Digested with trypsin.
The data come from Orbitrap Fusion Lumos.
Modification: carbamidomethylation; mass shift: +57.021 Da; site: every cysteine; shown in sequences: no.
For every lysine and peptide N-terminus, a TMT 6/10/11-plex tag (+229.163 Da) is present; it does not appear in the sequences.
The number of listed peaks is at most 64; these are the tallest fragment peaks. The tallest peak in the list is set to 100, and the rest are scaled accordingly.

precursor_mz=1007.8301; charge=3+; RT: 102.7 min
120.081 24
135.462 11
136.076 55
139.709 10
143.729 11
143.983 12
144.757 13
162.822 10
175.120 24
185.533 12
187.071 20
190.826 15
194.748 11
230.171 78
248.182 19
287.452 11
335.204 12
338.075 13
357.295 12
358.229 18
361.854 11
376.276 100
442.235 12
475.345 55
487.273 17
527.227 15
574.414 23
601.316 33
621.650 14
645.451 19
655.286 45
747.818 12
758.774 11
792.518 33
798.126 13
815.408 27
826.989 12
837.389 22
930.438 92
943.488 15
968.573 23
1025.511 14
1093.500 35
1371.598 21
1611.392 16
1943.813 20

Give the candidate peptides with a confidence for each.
{"QENVDDYYDTGEELGSGQFAVVK": "secure"}

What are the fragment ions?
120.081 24 imm. F
135.462 11 unassigned
136.076 55 imm. Y
139.709 10 unassigned
143.729 11 unassigned
143.983 12 unassigned
144.757 13 unassigned
162.822 10 unassigned
175.120 24 unassigned
185.533 12 unassigned
187.071 20 int(GE)
190.826 15 unassigned
194.748 11 unassigned
230.171 78 intact tag
248.182 19 unassigned
287.452 11 unassigned
335.204 12 unassigned
338.075 13 unassigned
357.295 12 unassigned
358.229 18 b_1
361.854 11 unassigned
376.276 100 y_1
442.235 12 unassigned
475.345 55 y_2
487.273 17 b_2
527.227 15 unassigned
574.414 23 y_3
601.316 33 b_3
621.650 14 unassigned
645.451 19 y_4
655.286 45 unassigned
747.818 12 unassigned
758.774 11 unassigned
792.518 33 y_5
798.126 13 unassigned
815.408 27 b_5
826.989 12 unassigned
837.389 22 unassigned
930.438 92 b_6
943.488 15 unassigned
968.573 23 unassigned
1025.511 14 unassigned
1093.500 35 b_7
1371.598 21 b_9
1611.392 16 unassigned
1943.813 20 unassigned

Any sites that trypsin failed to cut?
Zero missed sites.

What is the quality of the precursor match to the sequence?
The calculated m/z comes out at 1007.8292, for an error of +0.9 ppm.